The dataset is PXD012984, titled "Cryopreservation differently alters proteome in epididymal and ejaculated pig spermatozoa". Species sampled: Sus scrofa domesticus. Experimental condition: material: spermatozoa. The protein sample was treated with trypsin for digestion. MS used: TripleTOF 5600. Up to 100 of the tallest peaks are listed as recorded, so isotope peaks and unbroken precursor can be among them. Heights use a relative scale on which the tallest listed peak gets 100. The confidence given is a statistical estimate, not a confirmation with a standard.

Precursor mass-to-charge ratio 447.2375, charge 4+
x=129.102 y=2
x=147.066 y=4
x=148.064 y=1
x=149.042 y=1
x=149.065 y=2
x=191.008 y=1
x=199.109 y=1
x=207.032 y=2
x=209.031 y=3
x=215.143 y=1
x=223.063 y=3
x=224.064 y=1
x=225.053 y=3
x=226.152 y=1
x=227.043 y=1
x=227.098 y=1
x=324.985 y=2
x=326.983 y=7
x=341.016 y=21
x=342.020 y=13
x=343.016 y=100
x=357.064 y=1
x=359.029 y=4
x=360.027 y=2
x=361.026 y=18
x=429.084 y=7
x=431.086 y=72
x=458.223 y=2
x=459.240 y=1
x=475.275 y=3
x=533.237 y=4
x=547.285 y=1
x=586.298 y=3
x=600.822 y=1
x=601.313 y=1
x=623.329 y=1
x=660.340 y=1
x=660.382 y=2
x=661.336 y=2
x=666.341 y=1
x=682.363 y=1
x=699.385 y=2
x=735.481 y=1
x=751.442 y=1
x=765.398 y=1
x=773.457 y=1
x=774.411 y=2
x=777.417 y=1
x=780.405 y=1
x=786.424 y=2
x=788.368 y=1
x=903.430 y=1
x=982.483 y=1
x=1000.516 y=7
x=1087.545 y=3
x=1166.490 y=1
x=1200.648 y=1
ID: KPTMQLSPEIKPC(+57.02)EK, 0.90
PTMs: carbamidomethylation on C13; Molecular formula: C77H132N20O24S2; Calculated mass: 1784.9165 Da; Bond coverage: 8 of 14; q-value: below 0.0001; Measured neutral mass: 1784.921 Da
Annotated peaks:
533.237	y4
661.336	y5
774.411	y6
1000.516	y8
1087.545	y9
1200.648	y10
600.822	y10++
226.152	b2
586.298	b5
699.385	b6
786.424	b7
547.285	b14+++
129.102	y1-H2O
682.363	b6-NH3